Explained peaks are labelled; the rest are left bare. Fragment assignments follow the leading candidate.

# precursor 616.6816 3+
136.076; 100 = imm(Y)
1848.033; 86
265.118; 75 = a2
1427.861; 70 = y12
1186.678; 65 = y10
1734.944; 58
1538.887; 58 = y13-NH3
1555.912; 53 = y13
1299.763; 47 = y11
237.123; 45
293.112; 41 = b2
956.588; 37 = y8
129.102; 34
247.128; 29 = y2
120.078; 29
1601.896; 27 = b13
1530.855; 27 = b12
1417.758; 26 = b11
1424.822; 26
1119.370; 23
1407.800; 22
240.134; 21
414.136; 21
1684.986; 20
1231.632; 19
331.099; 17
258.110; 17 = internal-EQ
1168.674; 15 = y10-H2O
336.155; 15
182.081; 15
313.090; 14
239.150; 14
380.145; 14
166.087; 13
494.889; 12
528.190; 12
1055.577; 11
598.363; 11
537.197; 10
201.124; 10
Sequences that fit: {"YEQKITELRQKLADL": "99%"}
Modified residues: none | Molecular formula: C82H138N22O26 | Calculated monoisotopic mass: 1847.0153 Da | Mass error: +4.2 ppm | Intensity explained: 54% | Bond coverage: 8 of 14 | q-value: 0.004 | Protein: TNFAIP3-interacting protein 1 (TNIP1, Q15025) | Position in protein: 331-345 | Species: Homo sapiens | Observed mass: 1847.023 Da

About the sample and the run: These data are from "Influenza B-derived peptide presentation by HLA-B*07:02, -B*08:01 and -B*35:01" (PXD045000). The material is from Homo sapiens. Experimental condition: strain: C1R.B*35:01; material: B-lymphoblastoid cells; genotype: transfected with HLA-B*35:01; treatment: uninfected; extract: HLA class I peptides immunopurified with W6/32 antibody; fraction: pool 7. The peptides went into the measurement without being digested by a protease. Measured on Q Exactive.